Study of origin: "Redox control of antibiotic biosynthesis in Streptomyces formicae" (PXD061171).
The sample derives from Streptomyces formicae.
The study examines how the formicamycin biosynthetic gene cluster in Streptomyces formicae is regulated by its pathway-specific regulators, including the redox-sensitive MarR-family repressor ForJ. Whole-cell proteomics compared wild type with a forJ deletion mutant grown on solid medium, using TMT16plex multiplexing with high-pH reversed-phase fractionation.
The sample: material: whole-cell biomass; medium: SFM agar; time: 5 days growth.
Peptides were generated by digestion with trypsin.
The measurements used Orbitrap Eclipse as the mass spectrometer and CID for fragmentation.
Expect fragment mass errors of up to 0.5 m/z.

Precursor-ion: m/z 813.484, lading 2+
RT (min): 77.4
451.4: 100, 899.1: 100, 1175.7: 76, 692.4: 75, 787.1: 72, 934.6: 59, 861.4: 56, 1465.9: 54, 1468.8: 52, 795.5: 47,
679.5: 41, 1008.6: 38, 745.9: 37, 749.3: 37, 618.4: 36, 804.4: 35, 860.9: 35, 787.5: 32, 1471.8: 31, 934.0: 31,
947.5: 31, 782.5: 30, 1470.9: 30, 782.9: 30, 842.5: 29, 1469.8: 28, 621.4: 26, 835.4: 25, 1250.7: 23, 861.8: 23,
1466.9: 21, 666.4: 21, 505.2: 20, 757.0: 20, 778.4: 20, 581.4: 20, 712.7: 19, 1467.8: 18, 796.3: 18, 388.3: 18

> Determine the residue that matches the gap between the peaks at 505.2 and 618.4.
The two peaks differ by 113.2; this matches leucine or isoleucine (L/I), residue mass 113.1.

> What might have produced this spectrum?
[TMTpro]-AEISLELDK[TMTpro]
Probability correct: 0.99

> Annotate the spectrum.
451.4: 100 [y1], 899.1: 100 [?], 1175.7: 76 [b8], 692.4: 75 [?], 787.1: 72 [?], 934.6: 59 [?], 861.4: 56 [?], 1465.9: 54 [?], 1468.8: 52 [?], 795.5: 47 [?],
679.5: 41 [y3], 1008.6: 38 [y6], 745.9: 37 [?], 749.3: 37 [?], 618.4: 36 [b3], 804.4: 35 [precursor-H2O 2+], 860.9: 35 [?], 787.5: 32 [?], 1471.8: 31 [?], 934.0: 31 [?],
947.5: 31 [b6], 782.5: 30 [?], 1470.9: 30 [?], 782.9: 30 [?], 842.5: 29 [?], 1469.8: 28 [?], 621.4: 26 [?], 835.4: 25 [?], 1250.7: 23 [y8], 861.8: 23 [?],
1466.9: 21 [?], 666.4: 21 [?], 505.2: 20 [b2], 757.0: 20 [?], 778.4: 20 [?], 581.4: 20 [?], 712.7: 19 [?], 1467.8: 18 [?], 796.3: 18 [?], 388.3: 18 [?]

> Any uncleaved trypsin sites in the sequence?
No.

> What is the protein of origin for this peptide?
Glutamine synthetase (KY5_2186, A0A291Q6Z0), residues 192 to 200.

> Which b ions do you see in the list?
b2, b3, b6 and b8.